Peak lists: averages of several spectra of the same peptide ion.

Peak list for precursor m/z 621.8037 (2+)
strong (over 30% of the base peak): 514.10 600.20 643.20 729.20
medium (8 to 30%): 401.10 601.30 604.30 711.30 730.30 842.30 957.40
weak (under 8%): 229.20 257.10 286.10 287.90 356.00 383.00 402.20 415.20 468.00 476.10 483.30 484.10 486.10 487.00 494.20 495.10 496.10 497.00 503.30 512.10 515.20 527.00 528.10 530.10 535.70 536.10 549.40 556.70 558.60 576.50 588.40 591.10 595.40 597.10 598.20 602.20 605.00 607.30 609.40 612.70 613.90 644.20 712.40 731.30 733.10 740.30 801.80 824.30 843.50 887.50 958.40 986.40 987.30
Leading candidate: GDIDLEPFVTH
Confidence: very high
Formula: C56H83N13O19
Bond coverage: 7 of 10
Protein: S-(hydroxymethyl)glutathione dehydrogenase (frmA, P25437)
Peak identities: 257.10 [y2] | 286.10 [b3] | 383.00 [b4-H2O] | 401.10 [b4] | 402.20 [b4 M+1] | 496.10 [b5-H2O] | 497.00 [b5-H2O M+1] | 503.30 [y4] | 514.10 [b5] | 515.20 [b5 M+1] | 535.70 [y9^2+] | 600.20 [y5] | 601.30 [y5 M+1] | 612.70 [prec-H2O^2+] | 643.20 [b6] | 644.20 [b6 M+1] | 711.30 [y6-H2O] | 712.40 [y6-H2O M+1] | 729.20 [y6] | 730.30 [y6 M+1] | 740.30 [b7] | 842.30 [y7] | 957.40 [y8] | 986.40 [b9] | 987.30 [b9 M+1]

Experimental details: In terms of species, the sample is from Escherichia coli. Dissociation method: CID. Fragment tolerance: 0.5 m/z.